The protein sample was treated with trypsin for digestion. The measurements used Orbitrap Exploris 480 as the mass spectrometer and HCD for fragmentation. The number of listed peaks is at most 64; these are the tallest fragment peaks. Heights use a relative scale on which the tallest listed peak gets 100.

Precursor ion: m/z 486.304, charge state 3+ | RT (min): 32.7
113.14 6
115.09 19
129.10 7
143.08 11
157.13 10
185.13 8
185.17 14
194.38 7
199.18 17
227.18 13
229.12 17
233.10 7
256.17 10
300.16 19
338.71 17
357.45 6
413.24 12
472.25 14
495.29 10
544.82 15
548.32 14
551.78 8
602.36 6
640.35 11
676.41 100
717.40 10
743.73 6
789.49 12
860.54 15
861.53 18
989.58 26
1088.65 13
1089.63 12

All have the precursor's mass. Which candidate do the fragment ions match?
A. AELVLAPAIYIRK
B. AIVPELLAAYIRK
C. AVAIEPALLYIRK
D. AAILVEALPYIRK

D, peptide AAILVEALPYIRK.

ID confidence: confident, 99%
Interpreted peaks:
y5	676.41
y5(2+)	338.71
y6	789.49
y7	860.54
y8	989.58
y8(2+)	495.29
y9	1088.65
y9(2+)	544.82
b2	143.08
b3	256.17
y1-H2O	129.10
a2	115.09
int(AI-CO)	157.13
int(AI)	185.13
int(IL-CO)	199.18
int(IL)	227.18
int(VE)	229.12
int(VEA)	300.16
int(LVEA)	413.24